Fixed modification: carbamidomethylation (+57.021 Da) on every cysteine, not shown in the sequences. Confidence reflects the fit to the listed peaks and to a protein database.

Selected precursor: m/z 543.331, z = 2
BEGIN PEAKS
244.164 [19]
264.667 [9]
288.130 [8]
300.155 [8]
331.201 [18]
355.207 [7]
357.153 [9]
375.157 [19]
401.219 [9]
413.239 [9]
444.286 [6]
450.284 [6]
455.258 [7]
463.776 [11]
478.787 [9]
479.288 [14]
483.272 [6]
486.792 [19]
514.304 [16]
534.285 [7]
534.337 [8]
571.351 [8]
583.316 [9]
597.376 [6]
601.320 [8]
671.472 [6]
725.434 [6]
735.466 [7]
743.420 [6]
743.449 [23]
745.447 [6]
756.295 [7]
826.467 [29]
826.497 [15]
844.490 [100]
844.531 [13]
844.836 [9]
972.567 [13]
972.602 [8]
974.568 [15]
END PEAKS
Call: LKTGEILSPK
P(correct): 99%
Calculated monoisotopic mass: 1084.6492 Da
Backbone bonds with an ion: 6 of 9
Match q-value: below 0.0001
Neutral mass: 1084.647 Da
Order not shown by the fragments: G4-I6, P9-K10
Peak assignments: 244.164 y2, 300.155 GEI internal, 331.201 y3, 413.239 b8-17(2+), 444.286 y4, 486.792 y9(2+), 534.337 precursor-18(2+), 743.420 y7, 826.467 y8-18, 844.490 y8, 972.567 y9

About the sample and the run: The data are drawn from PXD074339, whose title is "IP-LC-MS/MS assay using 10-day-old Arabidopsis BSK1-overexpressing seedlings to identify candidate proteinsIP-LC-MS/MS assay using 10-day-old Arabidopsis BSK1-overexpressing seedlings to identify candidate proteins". Biological source: Arabidopsis thaliana. The sample: material: seedlings; time: 10 days; extract: anti-GFP immunoprecipitation. Peptides were produced with trypsin as the protease. Precursors were fragmented using CID; instrument: timsTOF Pro.